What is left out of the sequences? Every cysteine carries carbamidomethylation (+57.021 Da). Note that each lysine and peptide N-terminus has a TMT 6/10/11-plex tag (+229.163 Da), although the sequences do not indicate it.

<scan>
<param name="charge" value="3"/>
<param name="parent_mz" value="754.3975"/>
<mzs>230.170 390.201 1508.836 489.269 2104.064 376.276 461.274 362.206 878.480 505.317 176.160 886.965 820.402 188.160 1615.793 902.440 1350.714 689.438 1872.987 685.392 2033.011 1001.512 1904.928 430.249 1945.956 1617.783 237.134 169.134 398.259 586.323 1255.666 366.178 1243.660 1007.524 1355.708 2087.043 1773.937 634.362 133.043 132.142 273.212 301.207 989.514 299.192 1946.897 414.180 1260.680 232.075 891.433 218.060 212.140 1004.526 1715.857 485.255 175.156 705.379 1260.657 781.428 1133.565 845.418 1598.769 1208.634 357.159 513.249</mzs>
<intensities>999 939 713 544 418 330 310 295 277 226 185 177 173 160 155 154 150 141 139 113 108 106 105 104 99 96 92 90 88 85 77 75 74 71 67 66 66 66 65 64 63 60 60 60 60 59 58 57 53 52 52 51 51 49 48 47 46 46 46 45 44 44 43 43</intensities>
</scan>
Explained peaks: 376.276 = y1, 505.317 = y2, 634.362 = y3, 781.428 = y4, 878.480 = y5, 1007.524 = y6, 1260.680 = y8, 886.965 = y13^2, 390.201 = b1, 489.269 = b2, 586.323 = b3, 685.392 = b4, 845.418 = b5, 902.440 = b6, 1001.512 = b7, 989.514 = y6-18, 1243.660 = y8-17, 362.206 = a1, 461.274 = a2, 218.060 = CG internal, 357.159 = PVC internal, 414.180 = PVCG internal, 513.249 = PVCGV internal, 133.043 = imm. C(cam), 230.170 = whole tag
What it could be:
1. CVPVCGVPREPFEEK, 99%
Calculated monoisotopic mass: 2260.1750 Da; Error: -1.9 ppm; Share of listed intensity explained: 55%; Bond coverage: 13 of 14; Source protein: Complement C1s subcomponent (C1S, P09871); Position in protein: 421-435; Protein's organism: Homo sapiens; Measured neutral mass: 2260.171 Da; Residues the ladder does not order: P8-R9

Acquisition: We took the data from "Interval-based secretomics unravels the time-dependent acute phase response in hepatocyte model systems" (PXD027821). Sample organism: Homo sapiens. Sample conditions: material: secretome (cell culture supernatant). The protein sample was treated with trypsin for digestion. Acquisition was done on Q Exactive.